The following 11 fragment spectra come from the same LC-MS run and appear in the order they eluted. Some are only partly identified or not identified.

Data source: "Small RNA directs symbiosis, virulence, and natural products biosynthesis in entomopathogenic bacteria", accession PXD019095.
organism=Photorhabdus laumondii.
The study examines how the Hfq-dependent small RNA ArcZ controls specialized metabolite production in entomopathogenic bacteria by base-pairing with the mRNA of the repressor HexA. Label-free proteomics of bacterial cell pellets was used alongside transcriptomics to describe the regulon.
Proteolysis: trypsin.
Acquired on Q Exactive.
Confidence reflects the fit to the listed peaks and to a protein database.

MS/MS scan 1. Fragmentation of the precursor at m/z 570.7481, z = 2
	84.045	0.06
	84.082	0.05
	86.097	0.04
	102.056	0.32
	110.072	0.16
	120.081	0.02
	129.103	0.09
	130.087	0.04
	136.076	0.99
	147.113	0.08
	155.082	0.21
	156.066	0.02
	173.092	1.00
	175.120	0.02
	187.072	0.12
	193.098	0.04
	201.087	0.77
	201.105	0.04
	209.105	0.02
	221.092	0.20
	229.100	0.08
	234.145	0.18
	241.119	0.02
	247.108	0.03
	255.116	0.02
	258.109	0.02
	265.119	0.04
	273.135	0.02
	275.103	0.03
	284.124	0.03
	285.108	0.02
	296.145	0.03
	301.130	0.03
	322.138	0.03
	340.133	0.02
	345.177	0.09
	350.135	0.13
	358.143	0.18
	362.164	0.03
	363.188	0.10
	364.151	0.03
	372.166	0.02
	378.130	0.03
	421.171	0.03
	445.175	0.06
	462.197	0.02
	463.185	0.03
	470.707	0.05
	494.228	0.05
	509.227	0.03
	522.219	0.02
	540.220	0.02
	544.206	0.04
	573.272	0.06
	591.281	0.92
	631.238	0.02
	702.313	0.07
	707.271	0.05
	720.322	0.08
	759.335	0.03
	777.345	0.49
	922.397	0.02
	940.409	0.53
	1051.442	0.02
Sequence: AEYGEPMESK (99%)
Organism: Photorhabdus laumondii
Peaks accounted for: {"imm(E-H2O)": 84.045, "imm(K-NH3)": 84.082, "imm(E)": 102.056, "y1-H2O": 129.103, "y1-NH3": 130.087, "imm(Y)": 136.076, "y1": 147.113, "a2": 173.092, "internal GE": 187.072, "internal YG-CO": 193.098, "b2": 201.087, "internal PM-CO": 201.105, "internal YG": 221.092, "internal PM": 229.100, "y2": 234.145, "internal GEP": 284.124, "y5²⁺": 296.145, "internal EPM-H2O": 340.133, "y3-H2O": 345.177, "internal EYG": 350.135, "internal EPM": 358.143, "y3": 363.188, "b3": 364.151, "b4": 421.171, "internal PMES": 445.175, "y8-NH3²⁺": 462.197, "y8²⁺": 470.707, "y4": 494.228, "y5-H2O": 573.272, "y5": 591.281, "y6-H2O": 702.313, "y6": 720.322, "y7-H2O": 759.335, "y7": 777.345, "y8-H2O": 922.397, "y8": 940.409, "y9-H2O": 1051.442}

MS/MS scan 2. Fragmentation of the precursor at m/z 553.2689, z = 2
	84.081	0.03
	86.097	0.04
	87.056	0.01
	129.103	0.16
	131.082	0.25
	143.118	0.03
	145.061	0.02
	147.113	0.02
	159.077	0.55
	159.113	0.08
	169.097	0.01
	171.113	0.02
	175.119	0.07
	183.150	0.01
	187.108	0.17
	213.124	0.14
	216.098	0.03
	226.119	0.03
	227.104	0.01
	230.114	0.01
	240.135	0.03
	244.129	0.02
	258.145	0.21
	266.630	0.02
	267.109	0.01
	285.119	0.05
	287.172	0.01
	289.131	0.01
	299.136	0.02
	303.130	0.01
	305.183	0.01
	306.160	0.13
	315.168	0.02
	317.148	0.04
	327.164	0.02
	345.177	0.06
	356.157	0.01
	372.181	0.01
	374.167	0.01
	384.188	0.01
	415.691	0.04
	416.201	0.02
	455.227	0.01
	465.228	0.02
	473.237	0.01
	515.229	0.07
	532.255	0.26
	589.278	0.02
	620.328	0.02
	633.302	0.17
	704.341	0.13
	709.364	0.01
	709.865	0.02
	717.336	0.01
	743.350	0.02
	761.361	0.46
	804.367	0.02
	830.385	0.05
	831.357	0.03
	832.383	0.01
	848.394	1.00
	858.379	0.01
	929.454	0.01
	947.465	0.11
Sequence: SAVSGATPEMR (99%)
Organism: Photorhabdus laumondii
Peaks accounted for: {"a2": 131.082, "internal AV-CO": 143.118, "internal SG": 145.061, "b2": 159.077, "internal VS-CO": 159.113, "internal VS-H2O": 169.097, "internal AV": 171.113, "y1": 175.119, "internal VS": 187.108, "internal SGA": 216.098, "internal VSG-H2O": 226.119, "internal PE": 227.104, "internal GAT": 230.114, "b3-H2O": 240.135, "internal VSG": 244.129, "b3": 258.145, "y2-NH3": 289.131, "y2": 306.160, "internal AVSG": 315.168, "internal SGAT": 317.148, "b4-H2O": 327.164, "b4": 345.177, "y7-H2O²⁺": 372.181, "b5-H2O": 384.188, "y8-H2O²⁺": 415.691, "b6-H2O": 455.227, "y9-H2O²⁺": 465.228, "b6": 473.237, "y4-NH3": 515.229, "y4": 532.255, "y5": 633.302, "y6": 704.341, "y7-H2O": 743.350, "y7": 761.361, "y8-H2O": 830.385, "y8": 848.394, "y9-H2O": 929.454, "y9": 947.465}

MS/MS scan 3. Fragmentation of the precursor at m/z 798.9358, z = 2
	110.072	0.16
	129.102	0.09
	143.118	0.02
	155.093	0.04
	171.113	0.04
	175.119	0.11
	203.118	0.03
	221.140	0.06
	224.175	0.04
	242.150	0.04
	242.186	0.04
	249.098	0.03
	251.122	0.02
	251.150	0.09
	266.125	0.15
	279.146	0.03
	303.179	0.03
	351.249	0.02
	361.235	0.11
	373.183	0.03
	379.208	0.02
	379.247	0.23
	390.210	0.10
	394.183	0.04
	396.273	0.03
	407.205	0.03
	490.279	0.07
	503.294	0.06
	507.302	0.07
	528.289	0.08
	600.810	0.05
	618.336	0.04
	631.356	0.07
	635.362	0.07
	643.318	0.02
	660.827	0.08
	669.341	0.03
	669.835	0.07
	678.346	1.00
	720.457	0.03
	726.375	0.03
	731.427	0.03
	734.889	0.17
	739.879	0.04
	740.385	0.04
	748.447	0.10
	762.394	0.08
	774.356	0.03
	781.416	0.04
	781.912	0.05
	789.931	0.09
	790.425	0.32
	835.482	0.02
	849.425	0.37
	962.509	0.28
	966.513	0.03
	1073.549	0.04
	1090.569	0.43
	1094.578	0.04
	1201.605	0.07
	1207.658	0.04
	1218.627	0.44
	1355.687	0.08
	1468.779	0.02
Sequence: KLHQQISMQLSQR (99%)
Organism: Photorhabdus laumondii
Peaks accounted for: {"imm(H)": 110.072, "y1": 175.119, "b2-H2O": 224.175, "internal QI": 242.150, "b2": 242.186, "internal LH": 251.150, "internal HQ": 266.125, "y2": 303.179, "a3": 351.249, "b3-H2O": 361.235, "y3-NH3": 373.183, "internal LHQ": 379.208, "b3": 379.247, "y3": 390.210, "internal HQQ": 394.183, "b4-NH3": 490.279, "y4": 503.294, "b4": 507.302, "y10-H2O²⁺": 600.810, "b5-NH3": 618.336, "y5": 631.356, "b5": 635.362, "y11-H2O²⁺": 669.341, "y11-NH3²⁺": 669.835, "y11²⁺": 678.346, "a6": 720.457, "y12-NH3²⁺": 726.375, "b6-NH3": 731.427, "y12²⁺": 734.889, "b6": 748.447, "y6": 762.394, "parent-H2O²⁺": 789.931, "parent-NH3²⁺": 790.425, "b7": 835.482, "y7": 849.425, "y8": 962.509, "b8": 966.513, "y9-NH3": 1073.549, "y9": 1090.569, "b9": 1094.578, "y10-NH3": 1201.605, "b10": 1207.658, "y10": 1218.627, "y11": 1355.687, "y12": 1468.779}

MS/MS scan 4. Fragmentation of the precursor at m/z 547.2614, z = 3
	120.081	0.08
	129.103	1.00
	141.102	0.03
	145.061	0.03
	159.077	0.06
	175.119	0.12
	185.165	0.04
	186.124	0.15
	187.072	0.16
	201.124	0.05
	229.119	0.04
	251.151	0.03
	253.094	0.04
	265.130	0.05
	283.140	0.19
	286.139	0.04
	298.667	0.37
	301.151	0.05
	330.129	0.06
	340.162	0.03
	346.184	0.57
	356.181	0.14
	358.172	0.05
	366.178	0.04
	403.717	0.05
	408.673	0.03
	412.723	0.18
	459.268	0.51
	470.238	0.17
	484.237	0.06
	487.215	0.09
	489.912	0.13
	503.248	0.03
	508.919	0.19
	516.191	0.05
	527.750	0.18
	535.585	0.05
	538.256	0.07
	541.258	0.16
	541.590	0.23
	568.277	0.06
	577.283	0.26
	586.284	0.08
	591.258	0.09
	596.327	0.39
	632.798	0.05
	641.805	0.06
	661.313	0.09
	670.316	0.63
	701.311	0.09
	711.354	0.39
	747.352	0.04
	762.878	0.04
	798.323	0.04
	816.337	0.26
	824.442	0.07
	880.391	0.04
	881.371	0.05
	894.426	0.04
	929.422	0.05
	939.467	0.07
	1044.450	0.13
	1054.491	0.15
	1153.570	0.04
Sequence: WIEQHMNPDLSNR (60%)
Peaks accounted for: {"y1": 175.119, "y3-H2O": 358.172, "parent-H2O³⁺": 541.258, "parent-NH3³⁺": 541.590, "y5-H2O": 586.284, "b10²⁺": 632.798, "y8-NH3": 929.422}

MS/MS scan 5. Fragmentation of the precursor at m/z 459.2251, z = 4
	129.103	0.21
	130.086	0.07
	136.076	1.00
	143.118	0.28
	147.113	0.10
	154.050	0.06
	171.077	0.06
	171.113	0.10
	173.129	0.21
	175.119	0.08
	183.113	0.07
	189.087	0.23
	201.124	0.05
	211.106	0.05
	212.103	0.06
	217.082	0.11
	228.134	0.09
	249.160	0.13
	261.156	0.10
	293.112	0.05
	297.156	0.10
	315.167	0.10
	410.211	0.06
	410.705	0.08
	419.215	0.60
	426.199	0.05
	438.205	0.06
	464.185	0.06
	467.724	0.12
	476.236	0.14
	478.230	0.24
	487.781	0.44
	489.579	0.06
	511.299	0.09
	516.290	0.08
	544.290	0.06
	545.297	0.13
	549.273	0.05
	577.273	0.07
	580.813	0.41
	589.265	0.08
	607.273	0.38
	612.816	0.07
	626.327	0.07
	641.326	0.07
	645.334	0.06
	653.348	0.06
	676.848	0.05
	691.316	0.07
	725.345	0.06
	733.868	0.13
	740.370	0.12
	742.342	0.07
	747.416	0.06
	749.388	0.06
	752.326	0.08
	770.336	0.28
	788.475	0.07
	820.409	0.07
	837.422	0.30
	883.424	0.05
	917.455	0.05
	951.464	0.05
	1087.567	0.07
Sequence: KGEYEYLNPNDHLNK (99%)
Organism: Photorhabdus laumondii
Peaks accounted for: {"y1-H2O": 129.103, "y1-NH3": 130.086, "imm(Y)": 136.076, "y1": 147.113, "internal NP": 212.103, "internal LN": 228.134, "y2": 261.156, "internal EY": 293.112, "b3-H2O": 297.156, "b3": 315.167, "y7-H2O²⁺": 410.211, "y7-NH3²⁺": 410.705, "y7²⁺": 419.215, "internal PNDH": 464.185, "y8-NH3²⁺": 467.724, "y8²⁺": 476.236, "b4": 478.230, "y4": 511.299, "internal PNDHL": 577.273, "b5-H2O": 589.265, "b5": 607.273, "y5": 626.327, "internal PNDHLN": 691.316, "y6": 740.370, "a6": 742.342, "b6-H2O": 752.326, "b6": 770.336, "y7": 837.422, "b7": 883.424, "parent²⁺": 917.455, "y8": 951.464}

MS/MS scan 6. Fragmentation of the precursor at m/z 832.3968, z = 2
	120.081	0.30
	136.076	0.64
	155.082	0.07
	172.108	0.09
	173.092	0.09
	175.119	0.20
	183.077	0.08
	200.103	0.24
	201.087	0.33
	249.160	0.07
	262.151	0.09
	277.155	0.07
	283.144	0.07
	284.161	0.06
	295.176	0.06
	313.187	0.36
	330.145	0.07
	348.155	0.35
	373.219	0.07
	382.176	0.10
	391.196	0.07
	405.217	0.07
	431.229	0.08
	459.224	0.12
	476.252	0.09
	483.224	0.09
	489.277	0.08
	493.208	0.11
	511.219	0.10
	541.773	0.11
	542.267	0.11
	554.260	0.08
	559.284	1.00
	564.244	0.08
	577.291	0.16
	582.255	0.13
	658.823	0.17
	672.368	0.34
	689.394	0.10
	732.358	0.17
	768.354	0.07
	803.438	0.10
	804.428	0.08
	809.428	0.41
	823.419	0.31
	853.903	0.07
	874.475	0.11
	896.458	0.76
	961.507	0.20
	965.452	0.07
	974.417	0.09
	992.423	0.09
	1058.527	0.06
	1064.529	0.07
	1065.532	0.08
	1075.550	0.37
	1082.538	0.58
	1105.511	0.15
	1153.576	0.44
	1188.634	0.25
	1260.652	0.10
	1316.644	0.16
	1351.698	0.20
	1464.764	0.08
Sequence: EAFYAWSHLPASER (99%)
Organism: Photorhabdus laumondii
Peaks accounted for: {"imm(F)": 120.081, "imm(Y)": 136.076, "a2": 173.092, "y1": 175.119, "b2-H2O": 183.077, "b2": 201.087, "b3-H2O": 330.145, "b3": 348.155, "internal AFY": 382.176, "y3": 391.196, "y7²⁺": 405.217, "a4": 483.224, "b4-H2O": 493.208, "b4": 511.219, "y9²⁺": 541.773, "y9²⁺ 13C": 542.267, "a5": 554.260, "y5": 559.284, "b5-H2O": 564.244, "y10²⁺": 577.291, "b5": 582.255, "y11²⁺": 658.823, "y6": 672.368, "y12²⁺": 732.358, "y7": 809.428, "y8": 896.458, "b8-H2O": 974.417, "b8": 992.423, "y9-H2O": 1064.529, "y9-H2O 13C": 1065.532, "y9": 1082.538, "b9": 1105.511, "y10": 1153.576, "y11": 1316.644}
Likely also present: QALYLNSANSINISR (2+), giving b2 200.103, y2 262.151, b3 313.187, b4 476.252, y4 489.277, y6 689.394, y7 803.438, y8 874.475, y9 961.507, y10 1075.550, y11 1188.634, y12 1351.698, y13 1464.764

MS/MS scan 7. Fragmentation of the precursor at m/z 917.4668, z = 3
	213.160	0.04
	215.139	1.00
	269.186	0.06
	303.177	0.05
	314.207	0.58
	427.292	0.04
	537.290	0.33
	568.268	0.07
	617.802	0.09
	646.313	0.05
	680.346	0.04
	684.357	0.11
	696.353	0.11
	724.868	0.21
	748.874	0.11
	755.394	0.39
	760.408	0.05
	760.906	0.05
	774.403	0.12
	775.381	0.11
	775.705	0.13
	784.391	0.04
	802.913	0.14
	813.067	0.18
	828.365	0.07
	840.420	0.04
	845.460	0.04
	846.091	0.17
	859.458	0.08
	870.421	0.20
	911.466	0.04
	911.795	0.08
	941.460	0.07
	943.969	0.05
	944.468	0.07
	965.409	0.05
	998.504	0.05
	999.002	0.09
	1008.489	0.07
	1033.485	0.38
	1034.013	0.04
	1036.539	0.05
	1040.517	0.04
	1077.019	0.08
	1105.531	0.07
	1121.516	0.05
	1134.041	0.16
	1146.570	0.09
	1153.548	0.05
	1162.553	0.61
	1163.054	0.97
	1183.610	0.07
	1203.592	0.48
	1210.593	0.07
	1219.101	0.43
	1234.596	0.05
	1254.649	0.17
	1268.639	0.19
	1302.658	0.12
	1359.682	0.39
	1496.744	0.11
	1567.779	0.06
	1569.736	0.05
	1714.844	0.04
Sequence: TLVLGGGHETAFAHGVGIYDAFPHQR (99%)
Organism: Photorhabdus laumondii
Peaks accounted for: {"internal LV": 213.160, "b2": 215.139, "y2": 303.177, "b3": 314.207, "b4": 427.292, "y4": 537.290, "y12²⁺": 680.346, "y5": 684.357, "b14²⁺": 696.353, "b15²⁺": 724.868, "y13²⁺": 748.874, "y6": 755.394, "b16²⁺": 774.403, "y14-H2O²⁺": 775.381, "y14²⁺": 784.391, "b17²⁺": 802.913, "y23³⁺": 813.067, "y24³⁺": 846.091, "b18²⁺": 859.458, "y7": 870.421, "parent-H2O³⁺": 911.466, "parent-NH3³⁺": 911.795, "y17²⁺": 943.969, "y17²⁺ 13C": 944.468, "b20²⁺": 998.504, "b20²⁺ 13C": 999.002, "y18²⁺": 1008.489, "y8": 1033.485, "b21²⁺": 1034.013, "b11": 1036.539, "y19²⁺": 1077.019, "y20²⁺": 1105.531, "y21²⁺": 1134.041, "y9": 1146.570, "y22-H2O²⁺": 1153.548, "y22²⁺": 1162.553, "y22²⁺ 13C": 1163.054, "b12": 1183.610, "y10": 1203.592, "y23²⁺": 1219.101, "b13": 1254.649, "y24²⁺": 1268.639, "y11": 1302.658, "y12": 1359.682, "y13": 1496.744, "y14": 1567.779, "y15": 1714.844}

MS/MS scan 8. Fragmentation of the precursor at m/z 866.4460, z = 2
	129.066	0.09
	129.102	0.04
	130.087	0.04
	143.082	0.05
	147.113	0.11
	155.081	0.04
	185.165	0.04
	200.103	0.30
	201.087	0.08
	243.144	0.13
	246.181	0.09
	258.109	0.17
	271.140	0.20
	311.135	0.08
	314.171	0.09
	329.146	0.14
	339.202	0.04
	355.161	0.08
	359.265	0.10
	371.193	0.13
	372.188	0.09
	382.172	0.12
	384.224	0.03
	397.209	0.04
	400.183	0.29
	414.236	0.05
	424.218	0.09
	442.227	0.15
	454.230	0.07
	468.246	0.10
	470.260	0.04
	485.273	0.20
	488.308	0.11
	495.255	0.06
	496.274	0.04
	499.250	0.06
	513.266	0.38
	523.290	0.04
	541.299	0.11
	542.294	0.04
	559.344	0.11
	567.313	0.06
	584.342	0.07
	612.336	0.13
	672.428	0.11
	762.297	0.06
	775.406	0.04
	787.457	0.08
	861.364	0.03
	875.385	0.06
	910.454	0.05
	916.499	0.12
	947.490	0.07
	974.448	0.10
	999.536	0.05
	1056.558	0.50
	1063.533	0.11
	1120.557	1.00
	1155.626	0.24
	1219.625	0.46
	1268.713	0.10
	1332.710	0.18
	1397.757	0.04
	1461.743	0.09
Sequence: AAGAELVGM(+15.99)EDLAELVK (99%)
Organism: Photorhabdus laumondii
Peaks accounted for: {"internal AG": 129.066, "y1-H2O": 129.102, "y1-NH3": 130.087, "b2": 143.082, "y1": 147.113, "b3": 200.103, "internal AE": 201.087, "a4": 243.144, "y2": 246.181, "internal GAE": 258.109, "b4": 271.140, "internal AEL": 314.171, "internal AGAE": 329.146, "y3": 359.265, "internal GAEL": 371.193, "a5": 372.188, "b5-H2O": 382.172, "b5": 400.183, "a6": 485.273, "y4": 488.308, "b6-H2O": 495.255, "b6": 513.266, "y5": 559.344, "a7": 584.342, "b7": 612.336, "y6": 672.428, "y7": 787.457, "y8": 916.499, "y9-CH4SO": 999.536, "y10-CH4SO": 1056.558, "y9": 1063.533, "y10": 1120.557, "y11-CH4SO": 1155.626, "y11": 1219.625, "y12-CH4SO": 1268.713, "y12": 1332.710, "y13-CH4SO": 1397.757, "y13": 1461.743}

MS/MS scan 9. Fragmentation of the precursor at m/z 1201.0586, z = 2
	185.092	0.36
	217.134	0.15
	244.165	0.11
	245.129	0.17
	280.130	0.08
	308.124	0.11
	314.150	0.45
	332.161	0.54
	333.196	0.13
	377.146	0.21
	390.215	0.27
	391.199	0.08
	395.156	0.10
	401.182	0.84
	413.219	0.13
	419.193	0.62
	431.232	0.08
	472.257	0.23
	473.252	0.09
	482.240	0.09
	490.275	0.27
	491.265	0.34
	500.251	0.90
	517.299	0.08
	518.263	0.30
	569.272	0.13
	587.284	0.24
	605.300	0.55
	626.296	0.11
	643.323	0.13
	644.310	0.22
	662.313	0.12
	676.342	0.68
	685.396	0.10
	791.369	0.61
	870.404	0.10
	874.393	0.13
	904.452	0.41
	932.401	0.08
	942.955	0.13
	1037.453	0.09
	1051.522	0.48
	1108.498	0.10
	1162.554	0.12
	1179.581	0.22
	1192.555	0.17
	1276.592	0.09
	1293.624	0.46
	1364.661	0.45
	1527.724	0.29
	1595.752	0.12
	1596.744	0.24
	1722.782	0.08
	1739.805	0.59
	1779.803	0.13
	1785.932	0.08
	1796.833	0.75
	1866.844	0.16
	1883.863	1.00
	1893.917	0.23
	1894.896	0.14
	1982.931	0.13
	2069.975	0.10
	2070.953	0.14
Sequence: SPFSVSGPDYANQFLDANTGWK (99%)
Organism: Photorhabdus laumondii
Peaks accounted for: {"b2": 185.092, "internal PF-CO": 217.134, "internal PF": 245.129, "b3-H2O": 314.150, "b3": 332.161, "y2": 333.196, "y3": 390.215, "a4": 391.199, "b4-H2O": 401.182, "b4": 419.193, "internal PFSV": 431.232, "y4-H2O": 473.252, "y4": 491.265, "b5-H2O": 500.251, "b5": 518.263, "b6-H2O": 587.284, "b6": 605.300, "b7-H2O": 644.310, "b7": 662.313, "y6": 676.342, "y7": 791.369, "y15²⁺": 870.404, "b9": 874.393, "y8": 904.452, "b10": 1037.453, "y9": 1051.522, "b11": 1108.498, "y10-NH3": 1162.554, "y10": 1179.581, "parent-NH3²⁺": 1192.555, "y11-NH3": 1276.592, "y11": 1293.624, "y12": 1364.661, "y13": 1527.724, "y15-NH3": 1722.782, "y15": 1739.805, "b17-NH3": 1779.803, "b17": 1796.833, "y17-NH3": 1866.844, "y17": 1883.863, "y18": 1982.931, "y19": 2069.975, "y19 13C": 2070.953}

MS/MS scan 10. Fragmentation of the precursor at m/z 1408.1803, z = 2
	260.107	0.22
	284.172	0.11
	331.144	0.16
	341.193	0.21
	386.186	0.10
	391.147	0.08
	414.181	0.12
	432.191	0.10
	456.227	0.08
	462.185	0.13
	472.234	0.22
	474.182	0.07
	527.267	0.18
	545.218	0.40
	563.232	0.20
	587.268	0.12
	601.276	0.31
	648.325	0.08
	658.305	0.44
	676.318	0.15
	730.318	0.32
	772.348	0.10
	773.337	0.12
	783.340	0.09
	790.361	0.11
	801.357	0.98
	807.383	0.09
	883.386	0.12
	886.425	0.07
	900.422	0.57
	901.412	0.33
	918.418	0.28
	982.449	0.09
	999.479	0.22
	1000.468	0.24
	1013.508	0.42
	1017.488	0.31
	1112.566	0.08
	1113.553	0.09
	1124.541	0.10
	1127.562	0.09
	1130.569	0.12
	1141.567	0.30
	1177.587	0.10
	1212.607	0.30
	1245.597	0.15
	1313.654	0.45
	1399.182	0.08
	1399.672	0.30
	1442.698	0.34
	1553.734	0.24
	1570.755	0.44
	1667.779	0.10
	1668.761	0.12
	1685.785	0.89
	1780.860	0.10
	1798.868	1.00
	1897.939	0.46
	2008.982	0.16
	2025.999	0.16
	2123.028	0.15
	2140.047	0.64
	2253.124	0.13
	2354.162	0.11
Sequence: MGAMATINQVIDQETAQLVAEEMGHK (98%)
Organism: Photorhabdus laumondii
Peaks accounted for: {"b3": 260.107, "y2": 284.172, "internal GAMA": 331.144, "y3": 341.193, "b4": 391.147, "b5": 462.185, "y4": 472.234, "internal DQET": 474.182, "b6-H2O": 545.218, "b6": 563.232, "y5": 601.276, "a7": 648.325, "b7-H2O": 658.305, "b7": 676.318, "y6": 730.318, "b8-H2O": 772.348, "b8-NH3": 773.337, "y7-H2O": 783.340, "b8": 790.361, "y7": 801.357, "y8": 900.422, "y8 13C": 901.412, "b9": 918.418, "b10-H2O": 999.479, "b10-NH3": 1000.468, "y9": 1013.508, "b10": 1017.488, "b11-H2O": 1112.566, "b11-NH3": 1113.553, "y10-NH3": 1124.541, "b11": 1130.569, "y10": 1141.567, "y21²⁺": 1177.587, "y11": 1212.607, "b12": 1245.597, "y12": 1313.654, "parent-H2O²⁺": 1399.182, "parent-NH3²⁺": 1399.672, "y13": 1442.698, "y14-NH3": 1553.734, "y14": 1570.755, "y15-H2O": 1667.779, "y15-NH3": 1668.761, "y15": 1685.785, "y16-H2O": 1780.860, "y16": 1798.868, "y17": 1897.939, "y18-NH3": 2008.982, "y18": 2025.999, "y19-NH3": 2123.028, "y19": 2140.047, "y20": 2253.124, "y21": 2354.162}

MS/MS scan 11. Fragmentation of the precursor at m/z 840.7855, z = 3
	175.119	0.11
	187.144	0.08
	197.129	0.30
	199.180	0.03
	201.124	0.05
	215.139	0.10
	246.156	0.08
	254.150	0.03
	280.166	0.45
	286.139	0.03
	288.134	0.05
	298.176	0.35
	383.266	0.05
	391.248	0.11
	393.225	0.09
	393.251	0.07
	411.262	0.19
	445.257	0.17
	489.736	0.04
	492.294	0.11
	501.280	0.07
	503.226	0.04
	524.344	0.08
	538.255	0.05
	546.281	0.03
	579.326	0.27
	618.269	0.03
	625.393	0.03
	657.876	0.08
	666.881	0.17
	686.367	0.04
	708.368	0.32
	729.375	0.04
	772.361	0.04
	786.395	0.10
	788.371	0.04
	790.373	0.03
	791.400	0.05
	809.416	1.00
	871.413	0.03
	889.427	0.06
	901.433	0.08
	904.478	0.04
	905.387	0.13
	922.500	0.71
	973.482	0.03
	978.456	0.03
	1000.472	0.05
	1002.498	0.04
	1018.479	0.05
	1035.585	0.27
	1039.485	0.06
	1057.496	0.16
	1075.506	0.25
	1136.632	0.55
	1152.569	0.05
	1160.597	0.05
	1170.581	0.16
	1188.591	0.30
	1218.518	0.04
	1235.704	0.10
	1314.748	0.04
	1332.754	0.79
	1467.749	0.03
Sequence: WTSQSSLDLGIPVTLITESVFAR (99%)
Organism: Photorhabdus laumondii
Peaks accounted for: {"y1": 175.119, "internal TL-CO": 187.144, "internal PV": 197.129, "internal SL": 201.124, "internal TL": 215.139, "y2": 246.156, "internal PVT-H2O": 280.166, "internal DLG": 286.139, "b2": 288.134, "internal PVT": 298.176, "y3": 393.225, "internal IPVT": 411.262, "y4": 492.294, "b4": 503.226, "internal PVTLI": 524.344, "y5": 579.326, "internal PVTLIT": 625.393, "y12-H2O²⁺": 657.876, "y12²⁺": 666.881, "y6": 708.368, "b7-H2O": 772.361, "b7": 790.373, "y7-H2O": 791.400, "y7": 809.416, "y8": 922.500, "b9-H2O": 1000.472, "b9": 1018.479, "y9": 1035.585, "b10-H2O": 1057.496, "b10": 1075.506, "y10": 1136.632, "a11": 1160.597, "b11-H2O": 1170.581, "b11": 1188.591, "y11": 1235.704, "y12-H2O": 1314.748, "y12": 1332.754, "b14-H2O": 1467.749}